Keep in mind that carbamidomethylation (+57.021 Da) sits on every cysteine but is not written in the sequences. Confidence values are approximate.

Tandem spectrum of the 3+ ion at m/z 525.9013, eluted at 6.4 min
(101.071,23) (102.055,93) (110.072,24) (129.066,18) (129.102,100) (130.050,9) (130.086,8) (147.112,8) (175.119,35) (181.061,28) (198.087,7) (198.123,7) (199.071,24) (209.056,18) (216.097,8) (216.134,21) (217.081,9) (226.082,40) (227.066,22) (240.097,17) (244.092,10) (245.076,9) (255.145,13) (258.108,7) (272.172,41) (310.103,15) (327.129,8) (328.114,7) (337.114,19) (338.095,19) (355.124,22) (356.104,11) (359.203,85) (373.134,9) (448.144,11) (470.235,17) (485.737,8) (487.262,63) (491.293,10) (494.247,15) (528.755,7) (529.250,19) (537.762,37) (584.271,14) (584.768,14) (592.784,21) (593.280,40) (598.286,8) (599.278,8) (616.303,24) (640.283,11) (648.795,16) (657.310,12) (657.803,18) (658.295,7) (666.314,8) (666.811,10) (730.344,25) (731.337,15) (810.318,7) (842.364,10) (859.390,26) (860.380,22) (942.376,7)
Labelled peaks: 175.119 y1 +R, 272.172 y2 +P, 359.203 y3 +S, 487.262 y4 +Q, 616.303 y5 +E, 730.344 y6 +N, 859.390 y7 +E, 494.247 y8 2+ +K, 537.762 y9 2+ +S, 666.811 y11 2+ +EQ(+0.98), 244.092 b2 +EN, 373.134 b3 +E, 255.145 y2-NH3, 470.235 y4-NH3, 599.278 y5-NH3, 842.364 y7-NH3, 485.737 y8-NH3 2+, 528.755 y9-H2O 2+, 529.250 y9-NH3 2+, 593.280 y10-H2O 2+, 657.803 y11-H2O 2+, 658.295 y11-NH3 2+, 226.082 b2-H2O, 227.066 b2-NH3, 355.124 b3-H2O, 942.376 b8-H2O, 102.055 a1, 216.097 a2, 198.123 SK-H2O internal, 199.071 Q(+0.98)S-H2O internal, 216.134 SK internal, 217.081 Q(+0.98)S internal, 240.097 EQ-H2O internal, 258.108 EQ internal, 101.071 Q immonium
Match: ENEQ(+0.98)SKENEQSPR
Match confidence: high
Alternative assignments: none
Molecular formula: C61H98N20O29
Calculated monoisotopic mass: 1574.6809 Da
Mass error: +0.8 ppm
Species: Homo sapiens

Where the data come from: Biological source: Homo sapiens. Experimental condition: material: ejaculated spermatozoa. For digestion, trypsin was used. How were the ions fragmented? By HCD.